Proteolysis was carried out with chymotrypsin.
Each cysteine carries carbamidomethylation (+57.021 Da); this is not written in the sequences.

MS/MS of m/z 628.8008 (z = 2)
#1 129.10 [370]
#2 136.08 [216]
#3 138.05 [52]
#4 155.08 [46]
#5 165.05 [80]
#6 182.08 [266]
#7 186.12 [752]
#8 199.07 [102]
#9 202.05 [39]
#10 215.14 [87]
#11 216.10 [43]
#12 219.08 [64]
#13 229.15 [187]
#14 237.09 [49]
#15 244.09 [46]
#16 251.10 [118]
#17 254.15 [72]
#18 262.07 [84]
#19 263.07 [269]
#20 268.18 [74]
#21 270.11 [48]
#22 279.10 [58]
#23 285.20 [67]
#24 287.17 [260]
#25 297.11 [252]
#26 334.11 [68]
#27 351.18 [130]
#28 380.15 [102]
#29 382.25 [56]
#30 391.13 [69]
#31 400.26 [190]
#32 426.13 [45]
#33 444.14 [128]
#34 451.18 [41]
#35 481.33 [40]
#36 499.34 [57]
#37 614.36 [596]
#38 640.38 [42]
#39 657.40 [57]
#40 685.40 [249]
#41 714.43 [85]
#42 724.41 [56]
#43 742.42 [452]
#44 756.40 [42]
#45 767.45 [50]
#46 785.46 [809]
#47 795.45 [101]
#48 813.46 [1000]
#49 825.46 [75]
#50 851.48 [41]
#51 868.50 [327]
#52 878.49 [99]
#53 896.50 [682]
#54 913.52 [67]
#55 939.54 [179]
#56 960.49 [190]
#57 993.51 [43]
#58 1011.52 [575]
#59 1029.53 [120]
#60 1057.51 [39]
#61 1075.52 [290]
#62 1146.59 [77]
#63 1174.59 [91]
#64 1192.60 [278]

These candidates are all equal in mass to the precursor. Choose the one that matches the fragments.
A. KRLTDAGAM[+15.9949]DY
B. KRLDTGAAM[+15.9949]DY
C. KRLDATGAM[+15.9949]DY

A - KRLTDAGAM[+15.9949]DY.

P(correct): 99%
Annotated peaks: y1 = 182.08, y2 = 297.11, y3 = 444.14, b2 = 285.20, b4 = 499.34, b5 = 614.36, b6 = 685.40, b7 = 742.42, b8 = 813.46, b9 = 960.49, b10 = 1075.52, y2-H2O = 279.10, y3-CH4SO = 380.15, y3-H2O = 426.13, y4-CH4SO = 451.18, b2-NH3 = 268.18, b4-H2O = 481.33, b7-H2O = 724.41, b8-H2O = 795.45, b9-CH4SO = 896.50, b10-CH4SO = 1011.52, b10-H2O = 1057.51, a6 = 657.40, a7 = 714.43, a8 = 785.46, internal DAG = 244.09, internal AM[+15.9949]D = 334.11, internal GAM[+15.9949]D = 391.13, immonium Y = 136.08